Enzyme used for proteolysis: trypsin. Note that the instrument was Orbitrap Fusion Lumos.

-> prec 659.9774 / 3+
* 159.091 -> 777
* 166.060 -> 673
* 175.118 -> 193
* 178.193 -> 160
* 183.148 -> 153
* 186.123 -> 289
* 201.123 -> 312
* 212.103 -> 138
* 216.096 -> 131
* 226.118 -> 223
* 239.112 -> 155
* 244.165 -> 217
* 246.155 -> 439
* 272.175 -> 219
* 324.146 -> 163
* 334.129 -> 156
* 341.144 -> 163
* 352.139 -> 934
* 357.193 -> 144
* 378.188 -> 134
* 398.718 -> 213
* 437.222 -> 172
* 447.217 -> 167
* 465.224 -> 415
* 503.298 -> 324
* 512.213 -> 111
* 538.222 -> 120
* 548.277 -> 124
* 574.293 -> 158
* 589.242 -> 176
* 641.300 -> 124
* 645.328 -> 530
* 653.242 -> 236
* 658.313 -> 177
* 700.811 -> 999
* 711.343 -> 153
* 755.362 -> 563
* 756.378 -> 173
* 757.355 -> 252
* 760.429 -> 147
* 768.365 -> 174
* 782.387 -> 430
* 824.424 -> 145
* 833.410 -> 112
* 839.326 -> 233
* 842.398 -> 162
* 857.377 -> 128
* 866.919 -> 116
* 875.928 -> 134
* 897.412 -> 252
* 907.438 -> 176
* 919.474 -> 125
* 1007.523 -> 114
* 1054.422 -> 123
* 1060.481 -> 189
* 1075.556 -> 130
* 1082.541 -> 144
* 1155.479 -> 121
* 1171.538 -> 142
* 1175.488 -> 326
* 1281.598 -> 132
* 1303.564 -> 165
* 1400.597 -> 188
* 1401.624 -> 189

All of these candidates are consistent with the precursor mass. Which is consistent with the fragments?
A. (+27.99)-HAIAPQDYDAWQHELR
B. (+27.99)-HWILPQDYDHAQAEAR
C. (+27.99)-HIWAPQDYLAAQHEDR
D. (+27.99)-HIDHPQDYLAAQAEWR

Candidate B. Matched b and y ion counts: 2 for A, 15 for B, 4 for C and 2 for D.

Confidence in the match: 0.90
Ions assigned: 159.091 is Imm-W | 166.060 is b1 | 175.118 is y1 | 226.118 is int(PQ) | 246.155 is y2 | 324.146 is a2 | 334.129 is b2-H2O | 341.144 is int(PQD) | 352.139 is b2 | 437.222 is a3 | 447.217 is b3-H2O | 465.224 is b3 | 574.293 is y5 | 645.328 is y6 | 700.811 is y12(2+) | 757.355 is y13(2+) | 782.387 is y7 | 897.412 is y8 | 1060.481 is y9 | 1175.488 is y10 | 1303.564 is y11 | 1400.597 is y12